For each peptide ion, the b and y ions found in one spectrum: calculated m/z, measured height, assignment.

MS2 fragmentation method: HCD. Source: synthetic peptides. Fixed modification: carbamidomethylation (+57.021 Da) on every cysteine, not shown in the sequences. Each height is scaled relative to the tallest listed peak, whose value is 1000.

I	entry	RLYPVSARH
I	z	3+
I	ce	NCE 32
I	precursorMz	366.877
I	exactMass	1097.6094
# Mass | rel. int. | Annotation
156.077 | 80 | y1
235.627 | 10 | y4 2+
270.192 | 180 | b2
312.178 | 20 | y2
383.215 | 40 | y3
433.256 | 1000 | b3
470.247 | 460 | y4
530.309 | 10 | b4
569.315 | 90 | y5
629.377 | 10 | b5
666.368 | 20 | y6

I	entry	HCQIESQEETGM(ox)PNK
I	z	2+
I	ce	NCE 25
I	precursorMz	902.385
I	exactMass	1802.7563
# Mass | rel. int. | Annotation
147.113 | 30 | y1
298.097 | 960 | b2
358.208 | 1000 | y3
426.155 | 250 | b3
539.240 | 500 | b4
562.265 | 160 | y5
663.313 | 230 | y6
668.282 | 460 | b5
755.314 | 90 | b6
792.356 | 160 | y7
833.856 | 610 | y14 2+
883.373 | 150 | b7
921.398 | 180 | y8
1012.415 | 160 | b8
1049.457 | 150 | y9
1136.489 | 450 | y10
1141.458 | 280 | b9
1242.505 | 160 | b10
1265.531 | 460 | y11
1299.527 | 80 | b11
1378.615 | 340 | y12
1446.562 | 750 | b12
1506.674 | 530 | y13
1666.705 | 160 | y14

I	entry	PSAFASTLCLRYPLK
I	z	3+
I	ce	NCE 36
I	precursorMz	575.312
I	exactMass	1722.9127
# Mass | rel. int. | Annotation
147.113 | 480 | y1
185.092 | 520 | b2
256.129 | 400 | b3
260.197 | 90 | y2
357.250 | 320 | y3
403.198 | 130 | b4
474.235 | 80 | b5
475.268 | 70 | y7 2+
520.313 | 180 | y4
531.810 | 70 | y8 2+
561.267 | 20 | b6
582.334 | 80 | y9 2+
602.811 | 150 | b11 2+
625.850 | 230 | y10 2+
661.368 | 240 | y11 2+
676.414 | 240 | y5
684.342 | 60 | b12 2+
734.903 | 170 | y12 2+
770.421 | 120 | y13 2+
789.498 | 280 | y6
813.937 | 160 | y14 2+
949.529 | 1000 | y7
1062.613 | 430 | y8
1163.661 | 350 | y9
1250.693 | 590 | y10
1321.730 | 340 | y11
1468.798 | 20 | y12

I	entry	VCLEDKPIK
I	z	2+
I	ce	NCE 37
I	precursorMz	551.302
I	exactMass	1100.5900
# Mass | rel. int. | Annotation
147.113 | 360 | y1
260.106 | 740 | b2
260.197 | 110 | y2
357.250 | 1000 | y3
373.181 | 100 | b6 2+
421.753 | 50 | y7 2+
485.345 | 530 | y4
501.768 | 410 | y8 2+
600.372 | 260 | y5
617.260 | 20 | b5
729.414 | 570 | y6
745.355 | 10 | b6
842.498 | 820 | y7
1002.529 | 280 | y8